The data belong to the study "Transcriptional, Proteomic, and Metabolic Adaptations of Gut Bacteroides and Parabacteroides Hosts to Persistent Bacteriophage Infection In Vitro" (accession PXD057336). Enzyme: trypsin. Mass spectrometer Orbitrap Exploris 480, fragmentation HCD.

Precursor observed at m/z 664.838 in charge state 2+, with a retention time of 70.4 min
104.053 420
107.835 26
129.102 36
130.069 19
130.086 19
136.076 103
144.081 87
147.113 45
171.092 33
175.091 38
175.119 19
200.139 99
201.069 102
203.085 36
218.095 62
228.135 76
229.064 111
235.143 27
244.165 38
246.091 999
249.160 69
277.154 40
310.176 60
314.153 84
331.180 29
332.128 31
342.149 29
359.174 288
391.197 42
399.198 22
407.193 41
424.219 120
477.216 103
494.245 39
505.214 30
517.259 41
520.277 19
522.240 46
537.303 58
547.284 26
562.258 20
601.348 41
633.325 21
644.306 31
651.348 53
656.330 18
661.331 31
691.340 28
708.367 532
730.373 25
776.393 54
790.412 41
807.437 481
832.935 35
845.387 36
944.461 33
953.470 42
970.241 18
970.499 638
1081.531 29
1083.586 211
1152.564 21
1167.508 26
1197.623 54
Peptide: MNIYVGNLNYK
P(correct): 75%
Other contenders: MNLYVGNLNYK (prob. 25%)
These differ only by I and L, which have the same mass.
Observed mass: 1327.661 Da
Annotated peaks for the leading candidate: immonium M at 104.05, y1-H2O at 129.10, y1-NH3 at 130.09, immonium Y at 136.08, y1 at 147.11, int NI-CO at 200.14, a2 at 218.10, int NI at 228.14, b2-NH3 at 229.06, b2 at 246.09, int IY-CO at 249.16, int IY at 277.15, y2 at 310.18, a3 at 331.18, b3-NH3 at 342.15, b3 at 359.17, int NIY at 391.20, int GNLN at 399.20, y3-NH3 at 407.19, y3 at 424.22, a4 at 494.25, b4-NH3 at 505.21, y4-NH3 at 520.28, b4 at 522.24, y4 at 537.30, y5 at 651.35, y6-NH3 at 691.34, y6 at 708.37, y7-NH3 at 790.41, y7 at 807.44, y8-NH3 at 953.47, y8 at 970.50, y9 at 1083.59, y10 at 1197.62